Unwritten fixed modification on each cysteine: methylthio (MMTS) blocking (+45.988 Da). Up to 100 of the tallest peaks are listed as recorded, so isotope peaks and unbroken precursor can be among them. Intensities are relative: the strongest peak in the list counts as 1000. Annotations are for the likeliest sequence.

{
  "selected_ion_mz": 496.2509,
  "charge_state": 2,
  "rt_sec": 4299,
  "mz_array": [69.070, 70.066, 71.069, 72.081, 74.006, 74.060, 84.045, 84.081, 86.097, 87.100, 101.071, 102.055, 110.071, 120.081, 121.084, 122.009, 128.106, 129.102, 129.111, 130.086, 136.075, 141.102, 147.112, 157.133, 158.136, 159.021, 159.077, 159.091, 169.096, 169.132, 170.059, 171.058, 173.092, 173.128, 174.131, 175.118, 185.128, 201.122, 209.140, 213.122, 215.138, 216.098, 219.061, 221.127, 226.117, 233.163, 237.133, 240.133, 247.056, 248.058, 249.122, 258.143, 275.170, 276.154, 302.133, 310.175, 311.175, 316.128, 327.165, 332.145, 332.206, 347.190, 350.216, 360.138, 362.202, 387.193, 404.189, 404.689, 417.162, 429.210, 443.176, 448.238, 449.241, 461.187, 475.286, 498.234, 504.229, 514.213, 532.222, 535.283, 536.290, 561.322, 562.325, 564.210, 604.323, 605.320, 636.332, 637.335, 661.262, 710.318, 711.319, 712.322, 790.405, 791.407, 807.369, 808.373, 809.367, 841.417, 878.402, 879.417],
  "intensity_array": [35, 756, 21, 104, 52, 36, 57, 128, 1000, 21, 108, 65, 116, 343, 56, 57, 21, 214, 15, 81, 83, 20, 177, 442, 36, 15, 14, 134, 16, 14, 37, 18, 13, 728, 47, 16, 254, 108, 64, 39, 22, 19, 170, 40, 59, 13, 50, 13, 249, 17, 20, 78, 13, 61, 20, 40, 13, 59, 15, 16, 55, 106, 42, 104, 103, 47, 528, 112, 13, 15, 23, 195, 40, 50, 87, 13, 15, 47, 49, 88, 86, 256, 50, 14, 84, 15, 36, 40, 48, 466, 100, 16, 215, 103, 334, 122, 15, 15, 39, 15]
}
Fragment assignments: 147.112 is y1 +K | 276.154 is y2 +E | 347.190 is y3 +A | 448.238 is y4 +T | 561.322 is y5 +I | 710.318 is y6 +C | 807.369 is y7 +P | 404.189 is y7++ | 878.402 is y8 +A | 185.128 is b2 +IA | 129.102 is y1-H2O | 130.086 is y1-NH3 | 258.143 is y2-H2O | 157.133 is a2 | 141.102 is internal-AP-CO | 169.096 is internal-AP | 173.092 is internal-TA | 215.138 is internal-IT | 219.061 is internal-PC-CO | 247.056 is internal-PC | 302.133 is internal-TAE | 360.138 is internal-PCI | 461.187 is internal-PCIT | 532.222 is internal-PCITA | 661.262 is internal-PCITAE | 70.066 is immonium P | 74.060 is immonium T | 84.045 is immonium E-H2O | 84.081 is immonium K-NH3 | 86.097 is immonium L/I | 102.055 is immonium E | 71.069 is immonium P M+1 | 87.100 is immonium L/I M+1 | 158.136 is a2 M+1 | 248.058 is internal-PC M+1 | 404.689 is y7++ M+1 | 449.241 is y4 M+1 | 562.325 is y5 M+1 | 711.319 is y6 M+1 | 712.322 is y6 M+2 | 808.373 is y7 M+1
Hits:
* IAPCITAEK - very strong
Modified residues: only the fixed ones
Calculated mass: 990.4878 Da
Explained intensity: 63%
Source protein: Ribosomal RNA-processing protein 12 (RRP12, Q12754)
Residues: 114-122
Observed mass: 990.487 Da
Order not fixed by the main ion series: none
Looks chimeric with: TVWEISQK, 2+, precursor 495.77. Ions: 201.122 is b2 | 275.170 is y2 | 362.202 is y3 | 475.286 is y4 | 604.323 is y5 | 790.405 is y6

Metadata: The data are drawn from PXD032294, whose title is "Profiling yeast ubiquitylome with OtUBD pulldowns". Source organism: Saccharomyces cerevisiae. Recorded for this sample: material: whole cell lysate, affinity pulldown eluate; medium: YPD; time: mid-exponential phase. Digestion of the proteins employed trypsin. MS/MS acquired on Q Exactive.